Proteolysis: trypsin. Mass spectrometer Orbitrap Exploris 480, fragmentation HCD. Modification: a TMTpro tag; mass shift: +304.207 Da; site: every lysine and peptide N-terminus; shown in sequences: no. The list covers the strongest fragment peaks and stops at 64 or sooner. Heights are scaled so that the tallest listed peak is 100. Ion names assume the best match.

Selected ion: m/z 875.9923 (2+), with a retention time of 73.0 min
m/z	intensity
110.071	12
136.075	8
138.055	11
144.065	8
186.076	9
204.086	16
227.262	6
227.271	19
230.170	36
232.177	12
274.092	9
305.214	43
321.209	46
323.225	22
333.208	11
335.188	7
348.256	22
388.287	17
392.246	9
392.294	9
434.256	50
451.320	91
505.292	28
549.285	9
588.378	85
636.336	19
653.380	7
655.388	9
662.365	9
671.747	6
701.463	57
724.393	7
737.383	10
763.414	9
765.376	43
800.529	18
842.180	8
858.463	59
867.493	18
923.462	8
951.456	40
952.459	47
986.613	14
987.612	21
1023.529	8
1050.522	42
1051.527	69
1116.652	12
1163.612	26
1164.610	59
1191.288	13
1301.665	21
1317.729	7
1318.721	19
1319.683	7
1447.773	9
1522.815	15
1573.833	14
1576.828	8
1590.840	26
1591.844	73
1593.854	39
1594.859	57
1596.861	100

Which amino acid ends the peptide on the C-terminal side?
K, lysine.

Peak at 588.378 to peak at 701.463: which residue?
The gap comes to 113.085. The residue that fits is leucine or isoleucine (L/I), residue mass 113.084.

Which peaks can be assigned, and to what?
{"451.320": "y1", "588.378": "y2", "701.463": "y3", "434.256": "b1", "952.459": "b5+i", "765.376": "b4", "305.214": "whole tag", "1050.522": "b6", "951.456": "b5", "505.292": "b2", "1163.612": "b7", "636.336": "b3", "800.529": "y4", "986.613": "y5", "110.071": "imm(H)", "737.383": "a4", "923.462": "a5", "1317.729": "y8"}

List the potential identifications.
EAMEWVIHK, firm

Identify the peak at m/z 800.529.
m/z 800.529, ion y4, the last 4 residues (VIHK), charge 1+.

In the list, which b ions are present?
b1, b2, b3, b4, b5, b6 and b7.